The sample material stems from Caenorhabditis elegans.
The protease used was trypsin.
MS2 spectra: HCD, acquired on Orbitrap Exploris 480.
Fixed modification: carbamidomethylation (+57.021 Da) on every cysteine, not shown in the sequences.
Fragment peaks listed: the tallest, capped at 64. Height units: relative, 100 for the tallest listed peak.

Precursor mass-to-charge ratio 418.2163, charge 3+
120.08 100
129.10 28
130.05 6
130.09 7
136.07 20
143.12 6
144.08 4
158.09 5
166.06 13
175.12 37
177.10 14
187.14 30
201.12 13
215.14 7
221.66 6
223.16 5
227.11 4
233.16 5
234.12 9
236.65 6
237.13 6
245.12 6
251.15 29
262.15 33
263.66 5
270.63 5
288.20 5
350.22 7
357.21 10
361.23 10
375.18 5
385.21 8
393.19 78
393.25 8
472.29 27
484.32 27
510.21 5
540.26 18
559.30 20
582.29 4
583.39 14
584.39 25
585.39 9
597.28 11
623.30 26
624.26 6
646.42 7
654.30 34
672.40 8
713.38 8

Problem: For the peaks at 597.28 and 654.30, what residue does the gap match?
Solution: The residue matching the gap of 57.02 is glycine (G), residue mass 57.02.

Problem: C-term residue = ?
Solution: Arginine (R).

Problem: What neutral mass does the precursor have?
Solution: From (m/z − 1.00728) × 3 we get 1251.627 Da.

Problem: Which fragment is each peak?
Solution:
mz,ion
175.12,y1 +R
262.15,y2 +S
393.19,y3 +M
540.26,y4 +F
270.63,y4²⁺
597.28,y5 +G
654.30,y6 +G
357.21,b3 +LKD
713.38,b7
158.09,y1-NH3
245.12,y2-NH3
375.18,y3-H2O
120.08,immonium F

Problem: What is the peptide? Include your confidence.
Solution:
- LKDIEGGFMSR | 0.98

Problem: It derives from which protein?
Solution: Dynamin (dyn-1, P39055), residues 571 to 581.